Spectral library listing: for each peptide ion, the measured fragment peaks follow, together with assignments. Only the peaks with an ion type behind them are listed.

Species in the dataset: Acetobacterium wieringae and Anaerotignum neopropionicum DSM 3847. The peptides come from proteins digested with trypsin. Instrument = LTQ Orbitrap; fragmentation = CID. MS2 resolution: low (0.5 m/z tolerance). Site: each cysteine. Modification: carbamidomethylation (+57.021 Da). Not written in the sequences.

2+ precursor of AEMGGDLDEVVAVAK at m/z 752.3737
218.2	6	y2
317.2	3	y3
361.2	3	a4
388.3	15	y4
487.4	9	y5
543.0	4	b6-H2O
652.4	100	y13 2+
656.3	6	b7-H2O
674.2	10	b7
715.4	9	y7
716.4	3	y7 isotope
743.6	12	precursor-H2O 2+
789.2	7	b8
830.4	31	y8
900.3	2	b9-H2O
925.6	3	y9-H2O
943.5	23	y9
999.4	2	b10-H2O
1017.2	8	b10
1058.4	18	y10
1115.5	27	y11
1169.4	3	b12-H2O
1172.5	58	y12
1187.2	13	b12
1286.4	45	b13
1303.5	18	y13
Confidence: 99%

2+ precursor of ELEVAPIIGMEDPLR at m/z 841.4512
385.2	9	y3
443.2	6	a4
453.3	5	b4-H2O
542.0	22	b5
817.6	37	y7
922.5	17	b9
930.6	8	y8
1053.7	19	b10
1140.7	100	y10
1211.7	30	y11
1421.7	9	y13-H2O
Confidence: 99%

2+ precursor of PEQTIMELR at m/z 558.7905
175.3	7	y1
199.1	20	a2
227.2	37	b2
288.1	27	y2
355.2	31	b3
417.2	16	y3
436.9	23	y7-H2O 2+
456.4	11	b4
548.3	77	y4
661.5	47	y5
762.4	63	y6
801.4	5	a7
811.3	10	b7-H2O
829.2	17	b7
873.5	14	y7-NH3
890.6	100	y7
1019.6	9	y8
Confidence: 99%